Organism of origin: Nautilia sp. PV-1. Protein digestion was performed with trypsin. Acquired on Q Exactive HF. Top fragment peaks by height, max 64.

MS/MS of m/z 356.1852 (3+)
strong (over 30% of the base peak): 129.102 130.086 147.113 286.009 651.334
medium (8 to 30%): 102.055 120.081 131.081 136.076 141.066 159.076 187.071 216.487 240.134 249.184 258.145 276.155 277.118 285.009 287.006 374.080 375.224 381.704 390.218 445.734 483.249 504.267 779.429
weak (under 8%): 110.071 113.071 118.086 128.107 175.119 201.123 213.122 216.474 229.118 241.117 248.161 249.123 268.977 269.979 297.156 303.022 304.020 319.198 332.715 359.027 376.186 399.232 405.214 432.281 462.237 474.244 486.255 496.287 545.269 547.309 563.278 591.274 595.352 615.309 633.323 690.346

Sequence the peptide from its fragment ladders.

Charge 3+ and m/z 356.1852 put the neutral mass of the precursor at 1065.534 Da.

y ladder (C-terminus first), start = water + proton (19.018):
y1 147.113: +128.095 = K
y2 276.155: +129.042 = E
y3 375.224: +99.069 = V
y4 504.267: +129.043 = E
y5 651.334: +147.067 = F
y6 779.429: +128.095 = K
What is left from the last y ion to MH+: 287.11 = a gap that fits T + W (order open)

b series, read from the N-terminus, starting from a proton (1.007):
b2 159.076: +158.069 = a gap that fits A + S, or G + T (order open)
b? 563.278: +404.202 = an unresolved gap

Given the precursor mass, the b ion at 159.076 and the y ion at 779.429 break bonds that are 129.04 apart: E

The steps fix [158.069]EKFEVEK, where a mass stands for residues that they leave open.

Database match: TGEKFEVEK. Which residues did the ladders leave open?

The gap of 158.069 is TG, calculated 158.069.
Total: 1065.534 Da calculated, 1065.534 Da from the precursor.

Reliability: 99%
Peaks accounted for:
129.102  y1-H2O
651.334  y5
147.113  y1
130.086  y1-NH3
483.249  y8++
258.145  y2-H2O
159.076  b2
390.218  y6++
120.081  immonium F
779.429  y6
141.066  b2-H2O
276.155  y2
375.224  y3
277.118  FE internal
381.704  y6-NH3++
102.055  immonium E
504.267  y4
131.081  a2
187.071  GE internal
445.734  y7-H2O++
486.255  y4-H2O
376.186  FEV internal
229.118  EV internal
462.237  GEKF internal
474.244  y8-H2O++
633.323  y5-H2O
201.123  EV-CO internal
249.123  FE-CO internal
545.269  b5-H2O
405.214  EKF internal
563.278  b5